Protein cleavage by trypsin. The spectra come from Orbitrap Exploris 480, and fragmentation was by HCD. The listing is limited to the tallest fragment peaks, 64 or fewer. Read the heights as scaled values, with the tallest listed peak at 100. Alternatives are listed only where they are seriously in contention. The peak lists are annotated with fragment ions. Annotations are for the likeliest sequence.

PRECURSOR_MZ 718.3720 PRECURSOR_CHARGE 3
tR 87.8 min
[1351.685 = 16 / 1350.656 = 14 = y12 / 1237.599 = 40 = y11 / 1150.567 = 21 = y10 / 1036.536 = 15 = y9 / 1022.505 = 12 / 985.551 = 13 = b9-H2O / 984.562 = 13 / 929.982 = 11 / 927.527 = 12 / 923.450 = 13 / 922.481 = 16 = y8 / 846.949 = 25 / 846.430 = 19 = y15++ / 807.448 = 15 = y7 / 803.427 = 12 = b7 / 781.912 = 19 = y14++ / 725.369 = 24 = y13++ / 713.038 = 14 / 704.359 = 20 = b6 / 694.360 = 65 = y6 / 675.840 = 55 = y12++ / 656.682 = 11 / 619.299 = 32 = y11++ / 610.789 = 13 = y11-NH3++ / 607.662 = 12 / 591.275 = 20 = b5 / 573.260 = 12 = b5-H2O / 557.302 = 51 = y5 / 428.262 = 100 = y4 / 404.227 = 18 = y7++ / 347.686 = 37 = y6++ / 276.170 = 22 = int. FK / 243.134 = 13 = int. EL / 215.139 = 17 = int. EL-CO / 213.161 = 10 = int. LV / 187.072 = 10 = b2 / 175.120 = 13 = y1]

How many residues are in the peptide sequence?
It contains 19 residues.

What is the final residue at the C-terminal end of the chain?
R = arginine.

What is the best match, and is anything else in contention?
#1 ADFKELVLSNNDLHEPGVR: confident

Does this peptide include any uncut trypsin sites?
The count is 1, after K4.

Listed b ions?
b2, b5, b6 and b7.